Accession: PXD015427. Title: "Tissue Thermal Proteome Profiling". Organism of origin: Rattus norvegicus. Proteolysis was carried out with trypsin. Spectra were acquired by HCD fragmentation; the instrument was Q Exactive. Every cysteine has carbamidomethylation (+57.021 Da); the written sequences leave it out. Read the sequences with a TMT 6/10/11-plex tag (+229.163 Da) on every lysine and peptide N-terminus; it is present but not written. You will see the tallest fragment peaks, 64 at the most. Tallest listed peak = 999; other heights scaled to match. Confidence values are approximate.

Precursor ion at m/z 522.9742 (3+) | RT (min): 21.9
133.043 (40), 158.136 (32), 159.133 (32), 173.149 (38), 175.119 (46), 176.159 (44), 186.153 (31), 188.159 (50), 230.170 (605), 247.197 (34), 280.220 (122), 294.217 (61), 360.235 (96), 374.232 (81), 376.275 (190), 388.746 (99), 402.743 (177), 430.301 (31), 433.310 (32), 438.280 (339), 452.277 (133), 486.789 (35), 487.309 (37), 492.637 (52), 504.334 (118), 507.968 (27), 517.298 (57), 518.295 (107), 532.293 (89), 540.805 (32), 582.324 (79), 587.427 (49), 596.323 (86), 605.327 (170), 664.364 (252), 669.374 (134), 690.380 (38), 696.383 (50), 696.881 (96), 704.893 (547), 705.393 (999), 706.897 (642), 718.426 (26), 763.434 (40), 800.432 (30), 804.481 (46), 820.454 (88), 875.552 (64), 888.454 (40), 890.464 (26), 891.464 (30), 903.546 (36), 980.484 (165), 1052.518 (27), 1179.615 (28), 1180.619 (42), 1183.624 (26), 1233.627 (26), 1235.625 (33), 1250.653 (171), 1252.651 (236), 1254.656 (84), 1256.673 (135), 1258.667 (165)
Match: KCGVCQK [very strong]
Elemental formula: C58[13C]12H122N15[15N]3O17S2; Error: +1.1 ppm; Source protein: Cysteine and glycine-rich protein 1 (Csrp1, P47875); Observed mass: 1565.901 Da; Residues whose order the peaks leave open: none
Peaks accounted for: 230.170 intact tag, 664.364 y3, 376.275 y1, 402.743 b3²⁺, 980.484 y6, 452.277 b4²⁺, 504.334 y2, 532.293 b5²⁺, 820.454 y5, 596.323 b6²⁺, 374.232 b2²⁺, 875.552 a4, 294.217 b1²⁺, 517.298 prec-NH3³⁺, 587.427 b1, 804.481 b3, 763.434 y4, 133.043 C(cam) immonium, 487.309 y2-NH3, 903.546 b4